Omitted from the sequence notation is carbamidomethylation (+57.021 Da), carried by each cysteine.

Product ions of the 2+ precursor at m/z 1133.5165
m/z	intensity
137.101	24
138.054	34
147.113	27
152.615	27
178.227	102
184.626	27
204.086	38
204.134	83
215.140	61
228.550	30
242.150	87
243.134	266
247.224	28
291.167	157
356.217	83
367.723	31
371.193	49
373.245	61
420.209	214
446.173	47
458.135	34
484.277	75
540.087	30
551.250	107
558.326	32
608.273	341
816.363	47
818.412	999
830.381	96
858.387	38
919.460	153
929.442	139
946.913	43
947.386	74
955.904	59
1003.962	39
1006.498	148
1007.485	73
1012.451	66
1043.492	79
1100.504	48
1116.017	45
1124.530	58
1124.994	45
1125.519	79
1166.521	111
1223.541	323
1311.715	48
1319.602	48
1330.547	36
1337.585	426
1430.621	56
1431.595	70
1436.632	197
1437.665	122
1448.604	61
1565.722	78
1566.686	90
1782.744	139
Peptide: LELQGCEVNGCSTPLGMESGK 0.99
Modified residues: only the fixed ones
Elemental formula: C91H152N26O35S3
Calculated monoisotopic mass: 2265.0076 Da
Precursor mass error: +4.8 ppm
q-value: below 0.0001
Measured neutral mass: 2265.018 Da
Residues whose order the peaks leave open: L1-E2, G5-E7, P14-L15
Fragment assignments: y8+ at 818.412; y13+ at 1337.585; y6+ at 608.273; y12+ at 1223.541; b2+ at 243.134; y4+ at 420.209; y3+ at 291.167; y9+ at 919.460; y10+ at 1006.498; y17+ at 1782.744; b8+ at 929.442; y11+ at 1166.521; y5+ at 551.250; b7+ at 830.381; internal LQ at 242.150; b3+ at 356.217; y2+ at 204.134; b9+ at 1043.492; b4+ at 484.277; y18-NH3++ at 947.386; b13-NH3+ at 1431.595; y19++ at 1012.451; a2+ at 215.140; b13+ at 1448.604; y18++ at 955.904; b13-H2O+ at 1430.621; internal ELQ at 371.193; b10+ at 1100.504; internal GCEV at 446.173; precursor-NH3++ at 1124.994; y18-H2O++ at 946.913; b12-NH3+ at 1330.547; y1+ at 147.113

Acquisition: Digestion enzyme: trypsin. These are HCD spectra acquired on Orbitrap Fusion Lumos.